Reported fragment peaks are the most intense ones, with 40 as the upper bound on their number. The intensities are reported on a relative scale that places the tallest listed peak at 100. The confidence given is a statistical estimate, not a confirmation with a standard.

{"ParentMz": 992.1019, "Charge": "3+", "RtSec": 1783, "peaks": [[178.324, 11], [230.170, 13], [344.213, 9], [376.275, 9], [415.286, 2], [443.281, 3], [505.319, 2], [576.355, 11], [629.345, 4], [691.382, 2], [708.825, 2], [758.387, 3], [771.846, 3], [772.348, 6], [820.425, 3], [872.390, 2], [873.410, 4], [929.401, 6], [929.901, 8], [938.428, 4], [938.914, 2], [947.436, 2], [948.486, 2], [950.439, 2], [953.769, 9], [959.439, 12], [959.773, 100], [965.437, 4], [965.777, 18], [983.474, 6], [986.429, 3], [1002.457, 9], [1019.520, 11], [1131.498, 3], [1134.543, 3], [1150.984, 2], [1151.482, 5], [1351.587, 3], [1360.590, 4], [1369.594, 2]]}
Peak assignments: {"230.17": "whole tag", "344.21": "b1", "376.28": "y1", "415.29": "a2", "443.28": "b2", "505.32": "y2", "576.36": "y3", "629.35": "b4", "691.38": "y4", "708.83": "b10^2", "758.39": "b5", "771.85": "b12-H3PO4^2", "772.35": "b12-H3PO4^2 iso1", "820.43": "y5", "873.41": "y14-H3PO4^2", "929.40": "b15-H3PO4^2", "929.90": "b15-H3PO4^2 iso1", "948.49": "y6", "959.44": "prec-H3PO4^3", "986.43": "prec-NH3^3", "1002.46": "b7", "1019.52": "y7", "1131.50": "b8", "1134.54": "y8", "1150.98": "b19-H3PO4^2", "1151.48": "b19-H3PO4^2 iso1"}
Best match: (+229.16)-NVGEEEDEERGS(+79.97)AEDAQEDAEK(+229.16), 99%
Modifications: a TMT 6/10/11-plex tag on the N-terminus, phosphorylation on S12 and a TMT 6/10/11-plex tag on K22 | Backbone bonds with an ion: 15 of 21 | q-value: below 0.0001 | Species: Mus musculus

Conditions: Derived from Mus musculus. Digest: trypsin. MS used: Orbitrap Fusion Lumos.